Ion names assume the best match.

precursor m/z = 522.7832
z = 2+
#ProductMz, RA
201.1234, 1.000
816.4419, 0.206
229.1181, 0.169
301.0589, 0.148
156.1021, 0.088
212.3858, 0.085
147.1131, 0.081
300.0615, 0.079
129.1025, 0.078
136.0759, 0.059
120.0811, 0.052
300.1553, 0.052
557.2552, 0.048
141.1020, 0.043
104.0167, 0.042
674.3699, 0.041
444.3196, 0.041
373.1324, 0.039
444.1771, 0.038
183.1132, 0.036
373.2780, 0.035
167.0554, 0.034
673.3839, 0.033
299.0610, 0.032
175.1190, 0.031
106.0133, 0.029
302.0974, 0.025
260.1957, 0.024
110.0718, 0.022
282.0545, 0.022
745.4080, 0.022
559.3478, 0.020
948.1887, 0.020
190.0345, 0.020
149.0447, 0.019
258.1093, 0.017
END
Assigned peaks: {"129.1025": "y1-H2O+", "147.1131": "y1+", "201.1234": "a2+", "229.1181": "b2+", "258.1093": "int(AAD)", "260.1957": "y2+", "300.1553": "b3+", "302.0974": "int(ADD)", "373.1324": "int(AADD)", "373.2780": "y3+", "444.3196": "y4+", "559.3478": "y5+", "674.3699": "y6+", "745.4080": "y7+", "816.4419": "y8+"}
Proposed sequence: DIAADDALLK, probability 99%
Elemental formula: C45H77N11O17; Protein match: Peptidoglycan-N-acetylmuramic acid deacetylase PdaC (pdaC, O34798); Neutral mass: 1043.552 Da; Order taken from the database: D1-I2

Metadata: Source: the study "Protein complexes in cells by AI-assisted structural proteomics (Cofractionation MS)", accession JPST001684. Source species: Bacillus subtilis subsp. subtilis str. 168. Sample conditions: strain: 168. Digestion protease: trypsin. Measurements were performed with Q Exactive as the instrument.